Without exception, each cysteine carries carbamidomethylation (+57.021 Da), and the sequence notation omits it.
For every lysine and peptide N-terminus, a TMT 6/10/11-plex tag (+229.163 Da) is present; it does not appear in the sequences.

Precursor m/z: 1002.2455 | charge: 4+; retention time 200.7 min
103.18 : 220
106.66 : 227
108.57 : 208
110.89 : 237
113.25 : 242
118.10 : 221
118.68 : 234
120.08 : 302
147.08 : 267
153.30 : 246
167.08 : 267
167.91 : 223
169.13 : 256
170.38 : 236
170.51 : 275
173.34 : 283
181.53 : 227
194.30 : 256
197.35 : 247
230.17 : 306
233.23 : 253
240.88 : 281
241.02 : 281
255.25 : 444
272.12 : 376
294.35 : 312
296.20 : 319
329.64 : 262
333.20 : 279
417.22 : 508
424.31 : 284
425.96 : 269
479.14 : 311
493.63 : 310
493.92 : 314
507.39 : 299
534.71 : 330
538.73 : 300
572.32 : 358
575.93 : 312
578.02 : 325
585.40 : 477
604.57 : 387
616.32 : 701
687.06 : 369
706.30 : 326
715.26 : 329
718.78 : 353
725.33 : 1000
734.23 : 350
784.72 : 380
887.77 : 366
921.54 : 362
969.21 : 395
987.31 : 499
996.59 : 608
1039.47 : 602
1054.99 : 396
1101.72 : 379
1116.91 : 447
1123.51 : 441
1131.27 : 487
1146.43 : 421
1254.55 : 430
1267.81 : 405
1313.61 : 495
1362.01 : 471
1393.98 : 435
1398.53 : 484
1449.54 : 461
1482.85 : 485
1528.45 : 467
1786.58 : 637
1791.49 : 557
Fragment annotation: {"417.22": "y4", "1039.47": "y10", "616.32": "b4", "1254.55": "b10", "120.08": "imm(F)", "230.17": "tag ion"}
Assignment: ASNNYGSMEATTIVDVQYAPVVVISQTTSAFDGQGR
Confidence: 0.60
Observed mass: 4004.953 Da

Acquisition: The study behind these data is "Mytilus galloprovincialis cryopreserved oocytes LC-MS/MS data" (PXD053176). The analysed material came from Mytilus galloprovincialis. Recorded for this sample: material: oocytes; multiplexed conditions: seawater control, DMSO 1.5 M, ethylene glycol 1.5 M, each cryoprotectant with flash freezing or monitored slow freezing; fraction: 5. Protease for the digest: trypsin. Recorded on LTQ Orbitrap Elite.